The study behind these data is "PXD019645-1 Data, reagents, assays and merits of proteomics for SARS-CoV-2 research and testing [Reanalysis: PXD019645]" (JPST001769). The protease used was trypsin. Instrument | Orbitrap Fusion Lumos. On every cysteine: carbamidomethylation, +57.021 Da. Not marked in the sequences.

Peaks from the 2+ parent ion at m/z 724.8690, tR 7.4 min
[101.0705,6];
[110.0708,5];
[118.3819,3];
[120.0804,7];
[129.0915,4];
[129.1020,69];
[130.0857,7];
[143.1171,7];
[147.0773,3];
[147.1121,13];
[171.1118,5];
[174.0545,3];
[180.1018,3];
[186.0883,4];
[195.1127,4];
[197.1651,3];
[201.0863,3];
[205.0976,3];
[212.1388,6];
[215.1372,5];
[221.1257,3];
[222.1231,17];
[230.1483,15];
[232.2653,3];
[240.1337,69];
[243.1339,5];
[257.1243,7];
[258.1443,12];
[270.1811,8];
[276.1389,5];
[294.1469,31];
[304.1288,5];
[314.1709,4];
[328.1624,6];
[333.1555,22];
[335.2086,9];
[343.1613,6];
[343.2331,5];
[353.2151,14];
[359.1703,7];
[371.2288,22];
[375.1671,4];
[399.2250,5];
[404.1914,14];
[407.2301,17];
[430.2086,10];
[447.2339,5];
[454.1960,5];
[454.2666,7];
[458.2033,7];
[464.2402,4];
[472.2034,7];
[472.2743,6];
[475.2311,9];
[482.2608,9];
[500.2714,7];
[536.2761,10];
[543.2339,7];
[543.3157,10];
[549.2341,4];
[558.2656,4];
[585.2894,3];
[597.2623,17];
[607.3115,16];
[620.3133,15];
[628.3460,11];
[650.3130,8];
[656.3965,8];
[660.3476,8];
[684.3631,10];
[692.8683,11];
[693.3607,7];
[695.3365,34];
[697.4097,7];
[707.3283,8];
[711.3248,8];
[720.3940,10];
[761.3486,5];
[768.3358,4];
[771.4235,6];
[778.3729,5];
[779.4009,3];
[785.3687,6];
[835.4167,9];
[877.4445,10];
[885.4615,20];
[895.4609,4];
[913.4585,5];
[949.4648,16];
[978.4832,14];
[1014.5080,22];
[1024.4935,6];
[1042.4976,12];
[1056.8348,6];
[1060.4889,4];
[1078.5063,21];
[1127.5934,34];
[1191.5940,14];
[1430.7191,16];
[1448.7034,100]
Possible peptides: {"EKLENDIAEIM(ox)K": 0.99}
Mods: oxidation on M11 | Molecular formula: C61H105N15O23S | Cleavages seen: 11 of 11 | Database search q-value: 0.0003 | Observed mass: 1447.723 Da | Residues the ladder does not order: none
Identified fragments:
m/z 147.1121: y1 +K
m/z 294.1469: y2 +M(ox)
m/z 407.2301: y3 +I
m/z 536.2761: y4 +E
m/z 607.3115: y5 +A
m/z 720.3940: y6 +I
m/z 835.4167: y7 +D
m/z 949.4648: y8 +N
m/z 475.2311: y8^2+
m/z 1078.5063: y9 +E
m/z 1191.5940: y10 +L
m/z 660.3476: y11^2+ +K
m/z 258.1443: b2 +EK
m/z 371.2288: b3 +L
m/z 500.2714: b4 +E
m/z 913.4585: b8
m/z 1042.4976: b9 +E
m/z 129.1020: y1-H2O
m/z 130.0857: y1-NH3
m/z 276.1389: y2-H2O
m/z 543.3157: y5-CH4SO
m/z 656.3965: y6-CH4SO
m/z 771.4235: y7-CH4SO
m/z 1060.4889: y9-H2O
m/z 1127.5934: y10-CH4SO
m/z 628.3460: y11-CH4SO^2+
m/z 240.1337: b2-H2O
m/z 353.2151: b3-H2O
m/z 482.2608: b4-H2O
m/z 711.3248: b6-H2O
m/z 895.4609: b8-H2O
m/z 1024.4935: b9-H2O
m/z 230.1483: a2
m/z 343.2331: a3
m/z 472.2743: a4
m/z 885.4615: a8
m/z 1014.5080: a9
m/z 692.8683: precursor-CH4SO^2+
m/z 314.1709: int(IAE)
m/z 343.1613: int(NDI)
m/z 472.2034: int(LEND)